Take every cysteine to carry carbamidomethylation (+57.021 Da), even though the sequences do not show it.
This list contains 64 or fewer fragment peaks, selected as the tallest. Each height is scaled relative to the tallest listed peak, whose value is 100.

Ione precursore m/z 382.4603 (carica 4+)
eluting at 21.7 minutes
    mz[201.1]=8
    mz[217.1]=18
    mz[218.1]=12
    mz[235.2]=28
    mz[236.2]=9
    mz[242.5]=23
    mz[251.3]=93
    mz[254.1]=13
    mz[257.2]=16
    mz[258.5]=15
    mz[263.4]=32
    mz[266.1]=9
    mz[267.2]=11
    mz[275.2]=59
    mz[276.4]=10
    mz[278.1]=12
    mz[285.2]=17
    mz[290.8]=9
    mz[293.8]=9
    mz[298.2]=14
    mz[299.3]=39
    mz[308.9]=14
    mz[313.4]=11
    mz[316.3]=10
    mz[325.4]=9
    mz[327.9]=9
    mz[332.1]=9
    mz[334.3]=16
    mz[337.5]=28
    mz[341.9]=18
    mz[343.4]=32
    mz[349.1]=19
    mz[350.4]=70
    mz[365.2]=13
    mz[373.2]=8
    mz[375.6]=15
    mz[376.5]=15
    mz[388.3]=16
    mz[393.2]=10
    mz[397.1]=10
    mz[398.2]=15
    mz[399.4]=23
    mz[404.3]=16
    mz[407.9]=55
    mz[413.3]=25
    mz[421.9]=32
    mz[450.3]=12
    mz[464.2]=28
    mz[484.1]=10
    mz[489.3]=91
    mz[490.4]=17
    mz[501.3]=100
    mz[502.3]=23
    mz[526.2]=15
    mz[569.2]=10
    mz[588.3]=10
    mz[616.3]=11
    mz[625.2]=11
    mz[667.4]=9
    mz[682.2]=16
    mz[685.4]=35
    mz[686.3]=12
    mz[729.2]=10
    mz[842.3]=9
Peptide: LM[Oxidation]HQVGCPVTIKK 0.99
Molecular formula: C66H115N19O18S2; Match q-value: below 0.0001; Source protein: Homoserine dehydrogenase (hom, P19582); Location: 29-41; Protein's organism: Bacillus subtilis; Stretches of unproven order: L1-H3
Assigned peaks: 501.3 -> y9++ | 489.3 -> y4+ | 275.2 -> y2+ | 685.4 -> y6+ | 421.9 -> b7++ | 343.4 -> y6++ | 341.9 -> b6++ | 490.4 -> y4+ isotope | 388.3 -> y3+ | 257.2 -> y2-H2O+ | 526.2 -> b4+ | 398.2 -> b3+ | 686.3 -> y6+ isotope | 313.4 -> b5++ | 588.3 -> y5+ | 842.3 -> b7+

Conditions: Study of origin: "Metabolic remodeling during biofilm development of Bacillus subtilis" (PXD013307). Sample from Bacillus subtilis subsp. subtilis NCIB 3610 = ATCC 6051 = DSM 10. Sample conditions: strain: NCIB 3610; material: pellicle biofilm cells; time: 32 h. Proteolysis: trypsin. Peptides were fragmented with HCD. Fragment tolerance: 0.5 m/z.